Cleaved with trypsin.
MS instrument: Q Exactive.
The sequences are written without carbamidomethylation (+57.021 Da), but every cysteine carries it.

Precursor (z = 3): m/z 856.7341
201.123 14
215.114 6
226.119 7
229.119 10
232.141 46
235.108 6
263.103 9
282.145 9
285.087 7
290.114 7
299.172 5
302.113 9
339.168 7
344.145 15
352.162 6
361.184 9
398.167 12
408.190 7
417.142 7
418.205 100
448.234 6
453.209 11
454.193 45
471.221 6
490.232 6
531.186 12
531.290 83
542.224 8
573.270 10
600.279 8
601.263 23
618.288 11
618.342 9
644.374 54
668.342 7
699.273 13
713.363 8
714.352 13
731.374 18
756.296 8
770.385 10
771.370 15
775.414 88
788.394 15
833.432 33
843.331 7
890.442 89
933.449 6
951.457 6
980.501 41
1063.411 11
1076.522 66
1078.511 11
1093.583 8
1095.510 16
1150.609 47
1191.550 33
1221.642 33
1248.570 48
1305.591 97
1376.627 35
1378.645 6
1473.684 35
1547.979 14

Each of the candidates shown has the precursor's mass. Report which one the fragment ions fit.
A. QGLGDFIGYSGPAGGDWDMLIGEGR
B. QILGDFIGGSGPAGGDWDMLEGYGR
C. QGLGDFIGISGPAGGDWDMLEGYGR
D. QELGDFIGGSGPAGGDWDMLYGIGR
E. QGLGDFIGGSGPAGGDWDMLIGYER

Which one? A, QGLGDFIGYSGPAGGDWDMLIGEGR. b and y ions that find a matching peak: 20 for A, 1 for B, 6 for C, 1 for D and 5 for E.

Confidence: 0.99
Ions assigned: y2-NH3 = 215.114, int(GPA) = 226.119, y2 = 232.141, int(DF-CO) = 235.108, int(DF) = 263.103, b3-NH3 = 282.145, b3 = 299.172, int(DW) = 302.113, b4-NH3 = 339.168, y3 = 361.184, int(PAGGD) = 398.167, int(DWD) = 417.142, y4 = 418.205, b5-H2O = 453.209, b5-NH3 = 454.193, b5 = 471.221, y5 = 531.290, b6-H2O = 600.279, b6-NH3 = 601.263, b6 = 618.288, y6 = 644.374, b7-H2O = 713.363, b7-NH3 = 714.352, b7 = 731.374, b8-H2O = 770.385, b8-NH3 = 771.370, y7 = 775.414, b8 = 788.394, y8 = 890.442, b9-H2O = 933.449, b9 = 951.457, y9 = 1076.522, b11 = 1095.510, y10 = 1191.550, y11 = 1248.570, y12 = 1305.591, y13 = 1376.627, y14 = 1473.684